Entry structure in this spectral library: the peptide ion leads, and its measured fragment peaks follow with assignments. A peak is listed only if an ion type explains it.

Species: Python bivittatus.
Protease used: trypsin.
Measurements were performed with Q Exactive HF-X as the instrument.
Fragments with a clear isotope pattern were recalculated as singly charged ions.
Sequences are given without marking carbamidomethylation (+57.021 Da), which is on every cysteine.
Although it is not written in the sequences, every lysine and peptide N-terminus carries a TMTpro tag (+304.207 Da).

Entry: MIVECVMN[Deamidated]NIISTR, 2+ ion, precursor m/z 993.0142
mz 175.12; i 240; ann y1
mz 305.21; i 199; ann tag ion
mz 363.20; i 33; ann y3
mz 408.26; i 93; ann a1
mz 436.25; i 275; ann b1
mz 476.28; i 42; ann y4
mz 521.34; i 31; ann a2
mz 549.34; i 192; ann b2
mz 648.41; i 142; ann b3
mz 686.38; i 53; ann y6-NH3
mz 703.41; i 999; ann y6
mz 777.45; i 73; ann b4
mz 800.42; i 47; ann y7-H2O
mz 818.44; i 209; ann y7
mz 937.48; i 37; ann b5
mz 938.48; i 39; ann b5 isotope
mz 1036.55; i 98; ann b6
mz 1167.59; i 52; ann b7
mz 1208.58; i 86; ann y10
mz 1282.61; i 126; ann b8
mz 1337.62; i 133; ann y11
mz 1436.68; i 104; ann y12
mz 1549.77; i 108; ann y13
Confidence in the match: confident, 99%

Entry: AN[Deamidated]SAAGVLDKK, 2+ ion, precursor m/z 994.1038
mz 305.21; i 52; ann tag ion
mz 348.26; i 26; ann a1
mz 376.25; i 113; ann b1
mz 451.32; i 54; ann y1
mz 491.28; i 321; ann b2
mz 578.31; i 37; ann b3
mz 649.35; i 30; ann b4
mz 720.38; i 35; ann b5
mz 777.41; i 25; ann b6
mz 876.47; i 38; ann b7
mz 883.62; i 244; ann y2
mz 989.56; i 27; ann b8
mz 998.65; i 58; ann y3
mz 1104.58; i 102; ann b9
mz 1111.73; i 55; ann y4
mz 1210.80; i 12; ann y5
mz 1267.82; i 12; ann y6
mz 1338.87; i 23; ann y7
mz 1409.90; i 36; ann y8
mz 1478.92; i 10; ann y9-H2O
mz 1496.93; i 320; ann y9
mz 1536.89; i 35; ann b10
mz 1611.95; i 121; ann y10
mz 1987.20; i 999; ann precursor
Confidence in the match: confident, 99%

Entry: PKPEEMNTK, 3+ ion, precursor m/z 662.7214
mz 305.21; i 179; ann tag ion
mz 451.32; i 131; ann y1
mz 552.37; i 123; ann y2
mz 666.41; i 134; ann y3
mz 797.45; i 118; ann y4
mz 806.57; i 110; ann a2
mz 834.57; i 328; ann b2
mz 926.49; i 71; ann y5
mz 1032.67; i 27; ann a4
mz 1055.53; i 28; ann y6
mz 1060.66; i 99; ann b4
mz 1134.58; i 25; ann y7-H2O
mz 1135.57; i 31; ann y7-NH3
mz 1152.59; i 454; ann y7
mz 1189.71; i 189; ann b5
mz 1292.75; i 29; ann a6
mz 1320.75; i 91; ann b6
mz 1434.79; i 96; ann b7
mz 1535.84; i 33; ann b8
mz 1986.15; i 999; ann precursor
Confidence in the match: confident, 99%